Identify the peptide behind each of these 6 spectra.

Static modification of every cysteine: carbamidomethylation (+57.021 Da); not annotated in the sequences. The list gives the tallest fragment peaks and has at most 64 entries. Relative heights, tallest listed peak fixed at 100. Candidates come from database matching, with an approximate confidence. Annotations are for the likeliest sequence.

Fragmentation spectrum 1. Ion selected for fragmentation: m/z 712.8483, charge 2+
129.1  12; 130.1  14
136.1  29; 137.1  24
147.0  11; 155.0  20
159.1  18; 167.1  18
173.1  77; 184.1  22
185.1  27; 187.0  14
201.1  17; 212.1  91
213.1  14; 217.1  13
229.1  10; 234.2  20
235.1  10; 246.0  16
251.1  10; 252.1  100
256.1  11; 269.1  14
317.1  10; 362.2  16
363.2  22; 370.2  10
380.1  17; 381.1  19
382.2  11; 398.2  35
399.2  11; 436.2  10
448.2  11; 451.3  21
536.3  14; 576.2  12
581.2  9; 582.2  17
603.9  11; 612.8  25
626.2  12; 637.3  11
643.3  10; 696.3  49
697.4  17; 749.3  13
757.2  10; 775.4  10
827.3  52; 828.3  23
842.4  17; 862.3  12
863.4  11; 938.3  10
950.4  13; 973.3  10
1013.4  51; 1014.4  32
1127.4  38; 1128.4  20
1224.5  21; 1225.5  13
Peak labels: 155.0 (y1+ +K[Label:13C(6)15N(2)]); 252.1 (y2+ +P); 380.1 (y3+ +Q); 451.3 (y4+ +A); 582.2 (y5+ +M); 696.3 (y6+ +N); 827.3 (y7+ +M); 1013.4 (y8+ +W); 1127.4 (y9+ +N); 1224.5 (y10+ +P); 612.8 (y10++); 201.1 (b2+ +SL); 234.2 (y2-H2O+); 362.2 (y3-H2O+); 363.2 (y3-NH3+); 581.2 (b5-NH3+); 173.1 (a2+); 159.1 (immonium W); 697.4 (y6+ isotope); 828.3 (y7+ isotope); 1014.4 (y8+ isotope); 1128.4 (y9+ isotope); 1225.5 (y10+ isotope)
Potential peptides:
* SLPNWMNMAQPK[Label:13C(6)15N(2)] (confidence 0.99)
Chemical formula: C56[13C]6H97N15[15N]2O17S2
Species: Homo sapiens
Observed mass: 1423.682 Da

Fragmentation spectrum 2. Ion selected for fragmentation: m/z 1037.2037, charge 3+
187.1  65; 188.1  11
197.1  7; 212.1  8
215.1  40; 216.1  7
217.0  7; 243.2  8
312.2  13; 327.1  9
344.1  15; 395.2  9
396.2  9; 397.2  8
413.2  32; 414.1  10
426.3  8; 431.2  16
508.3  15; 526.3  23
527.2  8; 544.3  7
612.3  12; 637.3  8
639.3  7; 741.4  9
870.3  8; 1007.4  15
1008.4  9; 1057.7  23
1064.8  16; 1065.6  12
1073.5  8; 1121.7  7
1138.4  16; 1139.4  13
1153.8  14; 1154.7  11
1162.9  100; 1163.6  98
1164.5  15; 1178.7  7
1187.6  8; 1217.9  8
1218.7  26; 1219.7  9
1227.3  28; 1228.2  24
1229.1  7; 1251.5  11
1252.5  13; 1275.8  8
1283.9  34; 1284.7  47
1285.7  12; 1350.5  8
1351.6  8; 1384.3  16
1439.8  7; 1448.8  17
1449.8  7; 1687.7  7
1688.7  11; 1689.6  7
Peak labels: 212.1 (y2+ +GK[Label:13C(6)15N(2)]); 327.1 (y3+ +D); 426.3 (y4+ +V); 612.3 (y6+ +GE); 741.4 (y7+ +E); 870.3 (y8+ +E); 1007.4 (y9+ +H); 1138.4 (y10+ +M); 1251.5 (y11+ +I); 1350.5 (y12+ +V); 1687.7 (y15+ +SHL); 1064.8 (y19++); 1162.9 (y21++ +PV); 1227.3 (y22++ +E); 1283.9 (y23++ +L); 215.1 (b2+ +TI); 344.1 (b3+ +E); 431.2 (b4+ +S); 544.3 (b5+ +I); 197.1 (b2-H2O+); 413.2 (b4-H2O+); 526.3 (b5-H2O+); 639.3 (b6-H2O+); 187.1 (a2+); 414.1 (b4-H2O+ isotope); 527.2 (b5-H2O+ isotope); 1008.4 (y9+ isotope); 1139.4 (y10+ isotope); 1351.6 (y12+ isotope)
Potential peptides:
* TIESILEPVAQQISHLVIMHEEGEVDGK[Label:13C(6)15N(2)] (confidence 0.99)
Chemical formula: C129[13C]6H221N33[15N]2O46S
Species: Homo sapiens
Observed mass: 3108.589 Da

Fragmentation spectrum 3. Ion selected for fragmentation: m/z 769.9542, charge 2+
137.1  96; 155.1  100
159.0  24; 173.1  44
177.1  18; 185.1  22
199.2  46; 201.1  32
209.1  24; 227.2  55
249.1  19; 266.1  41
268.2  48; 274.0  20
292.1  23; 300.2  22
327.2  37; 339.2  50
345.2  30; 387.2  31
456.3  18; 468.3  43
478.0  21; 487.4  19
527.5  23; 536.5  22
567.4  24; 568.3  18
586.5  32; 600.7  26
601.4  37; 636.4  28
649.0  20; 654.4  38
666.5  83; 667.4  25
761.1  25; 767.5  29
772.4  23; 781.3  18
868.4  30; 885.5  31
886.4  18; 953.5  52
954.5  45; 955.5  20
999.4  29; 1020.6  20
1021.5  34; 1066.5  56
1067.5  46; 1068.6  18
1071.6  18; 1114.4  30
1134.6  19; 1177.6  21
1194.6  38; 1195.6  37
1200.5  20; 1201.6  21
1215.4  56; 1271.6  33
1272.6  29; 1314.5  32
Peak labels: 155.1 (y1+ +K[Label:13C(6)15N(2)]); 268.2 (y2+ +L); 339.2 (y3+ +A); 468.3 (y4+ +E); 567.4 (y5+ +V); 654.4 (y6+ +S); 767.5 (y7+ +L); 953.5 (y8+ +W); 1066.5 (y9+ +L); 1194.6 (y10+ +Q); 666.5 (y11++ +H); 345.2 (b3+ +K[Label:13C(6)15N(2)]AH); 586.5 (b5+ +QL); 772.4 (b6+ +W); 885.5 (b7+ +L); 1071.6 (b9+ +SV); 536.5 (b9++); 1200.5 (b10+ +E); 1271.6 (b11+ +A); 137.1 (y1-H2O+); 1177.6 (y10-NH3+); 327.2 (b3-H2O+); 456.3 (b4-NH3+); 636.4 (b11++ or y6-H2O+); 761.1 (precursor-H2O++); 159.0 (immonium W); 886.4 (b7+ isotope); 1067.5 (y9+ isotope); 1272.6 (b11+ isotope)
Potential peptides:
* K[Label:13C(6)15N(2)]AHQLWLSVEALK[Label:13C(6)15N(2)] (confidence 0.99)
Chemical formula: C59[13C]12H115N15[15N]4O18
Species: Homo sapiens
Observed mass: 1537.894 Da

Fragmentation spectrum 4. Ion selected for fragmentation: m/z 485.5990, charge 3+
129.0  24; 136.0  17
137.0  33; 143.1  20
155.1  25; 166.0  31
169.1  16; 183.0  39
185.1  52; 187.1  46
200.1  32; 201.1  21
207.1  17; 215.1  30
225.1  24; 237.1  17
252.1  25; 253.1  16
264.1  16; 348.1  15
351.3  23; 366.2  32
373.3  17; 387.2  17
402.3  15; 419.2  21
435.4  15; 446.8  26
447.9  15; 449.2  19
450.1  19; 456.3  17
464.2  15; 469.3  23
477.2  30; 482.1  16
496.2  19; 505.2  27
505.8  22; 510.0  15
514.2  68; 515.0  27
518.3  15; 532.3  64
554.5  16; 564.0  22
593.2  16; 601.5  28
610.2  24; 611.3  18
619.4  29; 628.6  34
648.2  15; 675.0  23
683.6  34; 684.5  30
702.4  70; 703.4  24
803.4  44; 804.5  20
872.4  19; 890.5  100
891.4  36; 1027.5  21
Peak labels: 155.1 (y1+ +K[Label:13C(6)15N(2)]); 252.1 (y2+ +P); 532.3 (y4+ +NR[Label:13C(6)15N(4)]); 702.4 (y6+ +GI); 803.4 (y7+ +T); 402.3 (y7++); 890.5 (y8+ +S); 1027.5 (y9+ +H); 514.2 (y9++); 564.0 (y10++ +V); 628.6 (y11++ +E); 200.1 (b2+ +AQ); 137.0 (y1-H2O+); 183.0 (b2-NH3+); 703.4 (y6+ isotope); 804.5 (y7+ isotope); 891.4 (y8+ isotope)
Potential peptides:
* AQEVHSTGINR[Label:13C(6)15N(4)]PK[Label:13C(6)15N(2)] (confidence 0.99)
Chemical formula: C48[13C]12H101N15[15N]6O20
Species: Homo sapiens
Observed mass: 1453.775 Da

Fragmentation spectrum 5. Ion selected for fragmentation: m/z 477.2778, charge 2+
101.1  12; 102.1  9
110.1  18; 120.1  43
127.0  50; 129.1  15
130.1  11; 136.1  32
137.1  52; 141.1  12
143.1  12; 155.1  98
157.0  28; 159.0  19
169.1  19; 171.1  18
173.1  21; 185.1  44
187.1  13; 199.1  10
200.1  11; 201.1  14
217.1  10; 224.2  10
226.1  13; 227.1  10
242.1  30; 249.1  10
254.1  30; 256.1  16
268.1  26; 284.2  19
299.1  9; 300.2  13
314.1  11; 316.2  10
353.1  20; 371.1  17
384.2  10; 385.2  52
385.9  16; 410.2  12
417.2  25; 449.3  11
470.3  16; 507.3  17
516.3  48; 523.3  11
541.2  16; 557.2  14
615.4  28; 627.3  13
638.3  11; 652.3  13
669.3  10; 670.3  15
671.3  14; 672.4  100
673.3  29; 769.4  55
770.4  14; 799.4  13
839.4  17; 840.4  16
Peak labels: 316.2 (y2+ +MR[Label:13C(6)15N(4)]); 417.2 (y3+ +T); 516.3 (y4+ +V); 615.4 (y5+ +V); 672.4 (y6+ +G); 769.4 (y7+ +P); 385.2 (y7++); 157.0 (a2+); 254.1 (a3+); 185.1 (y1+ or b2+); 673.3 (y6+ isotope); 770.4 (y7+ isotope)
Potential peptides:
* IAPGVVTMR[Label:13C(6)15N(4)] (confidence 0.99)
Chemical formula: C35[13C]6H74N8[15N]4O11S
Species: Homo sapiens
Observed mass: 952.541 Da

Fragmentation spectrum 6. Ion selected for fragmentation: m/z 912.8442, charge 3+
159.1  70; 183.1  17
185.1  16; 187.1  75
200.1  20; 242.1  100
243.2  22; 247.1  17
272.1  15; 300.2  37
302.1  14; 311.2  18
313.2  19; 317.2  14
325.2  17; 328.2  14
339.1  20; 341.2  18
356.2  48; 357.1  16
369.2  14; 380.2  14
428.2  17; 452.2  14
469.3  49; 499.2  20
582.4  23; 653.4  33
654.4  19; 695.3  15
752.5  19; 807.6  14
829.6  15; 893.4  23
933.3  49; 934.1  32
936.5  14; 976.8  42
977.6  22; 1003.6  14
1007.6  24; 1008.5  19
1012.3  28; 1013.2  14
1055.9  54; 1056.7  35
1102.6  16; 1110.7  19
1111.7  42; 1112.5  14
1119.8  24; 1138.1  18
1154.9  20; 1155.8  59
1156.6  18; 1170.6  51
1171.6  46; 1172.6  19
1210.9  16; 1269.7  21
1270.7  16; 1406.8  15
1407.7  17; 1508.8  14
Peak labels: 242.1 (y2+ +SK[Label:13C(6)15N(2)]); 356.2 (y3+ +N); 469.3 (y4+ +I); 582.4 (y5+ +I); 653.4 (y6+ +A); 752.5 (y7+ +V); 936.5 (y9+ +AL); 1007.6 (y10+ +A); 1170.6 (y11+ +Y); 1269.7 (y12+ +V); 1406.8 (y13+ +H); 933.3 (y17++); 976.8 (y18++ +S); 1012.3 (y19++ +A); 1055.9 (y20++ +S); 1119.8 (y21++ +Q); 1154.9 (y22++ +A); 187.1 (b2+ +SV); 300.2 (b3+ +L); 428.2 (b4+ +Q); 499.2 (b5+ +A); 339.1 (y3-NH3+); 452.2 (y4-NH3+); 1110.7 (y21-H2O++); 159.1 (a2+); 272.1 (a3+); 357.1 (y3+ isotope); 1008.5 (y10+ isotope); 1171.6 (y11+ isotope); 1270.7 (y12+ isotope)
Potential peptides:
* SVLQAQSASPIFTHVYAALVAIINSK[Label:13C(6)15N(2)] (confidence 0.99)
Chemical formula: C119[13C]6H202N30[15N]2O36
Species: Homo sapiens
Observed mass: 2735.511 Da

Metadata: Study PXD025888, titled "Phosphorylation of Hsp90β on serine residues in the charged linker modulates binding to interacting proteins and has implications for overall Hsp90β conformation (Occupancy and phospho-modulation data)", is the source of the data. The sample was obtained from Homo sapiens. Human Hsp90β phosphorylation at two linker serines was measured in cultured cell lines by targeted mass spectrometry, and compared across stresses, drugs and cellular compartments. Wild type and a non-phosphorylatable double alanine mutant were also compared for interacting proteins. The peptides were measured on Orbitrap Fusion. Low-resolution MS/MS; allow 0.5 m/z on fragment masses.